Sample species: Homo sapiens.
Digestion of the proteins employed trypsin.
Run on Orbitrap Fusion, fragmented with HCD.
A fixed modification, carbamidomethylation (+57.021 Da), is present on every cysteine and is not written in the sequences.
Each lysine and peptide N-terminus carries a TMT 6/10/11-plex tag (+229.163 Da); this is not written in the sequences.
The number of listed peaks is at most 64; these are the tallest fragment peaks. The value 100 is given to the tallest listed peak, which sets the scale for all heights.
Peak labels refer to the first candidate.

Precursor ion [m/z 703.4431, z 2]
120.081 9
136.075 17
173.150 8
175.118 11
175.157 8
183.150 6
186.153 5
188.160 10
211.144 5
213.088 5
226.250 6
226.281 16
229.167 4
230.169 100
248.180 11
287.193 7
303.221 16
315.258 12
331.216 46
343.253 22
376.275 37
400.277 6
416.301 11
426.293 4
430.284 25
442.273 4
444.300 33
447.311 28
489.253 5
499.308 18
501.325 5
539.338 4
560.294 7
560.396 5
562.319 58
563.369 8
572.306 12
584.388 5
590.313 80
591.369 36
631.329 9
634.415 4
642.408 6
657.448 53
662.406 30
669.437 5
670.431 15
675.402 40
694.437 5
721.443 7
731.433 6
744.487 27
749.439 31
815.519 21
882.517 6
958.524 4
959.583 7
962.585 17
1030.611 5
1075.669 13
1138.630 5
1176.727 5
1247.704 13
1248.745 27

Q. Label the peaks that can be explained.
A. 376.275 y1+; 447.311 y2+; 560.396 y3+; 657.448 y4+; 744.487 y5+; 815.519 y6+; 962.585 y7+; 1075.669 y8+; 331.216 b1+; 444.300 b2+; 591.369 b3+; 662.406 b4+; 749.439 b5+; 959.583 b7+; 1030.611 b8+; 430.284 y2-NH3+; 426.293 b2-H2O+; 731.433 b5-H2O+; 303.221 a1+; 563.369 a3+; 634.415 a4+; 721.443 a5+; 694.437 p-H2O++; 183.150 internal PL-CO; 211.144 internal PL; 120.081 Imm-F; 230.169 cleaved tag

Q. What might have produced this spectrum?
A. {"TLFASPLAK": "very strong"}

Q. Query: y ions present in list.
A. y1, y2, y3, y4, y5, y6, y7 and y8.

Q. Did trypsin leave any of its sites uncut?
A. No, none.

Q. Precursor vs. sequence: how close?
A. Against the calculated m/z of 703.4446, the error is -2.1 ppm.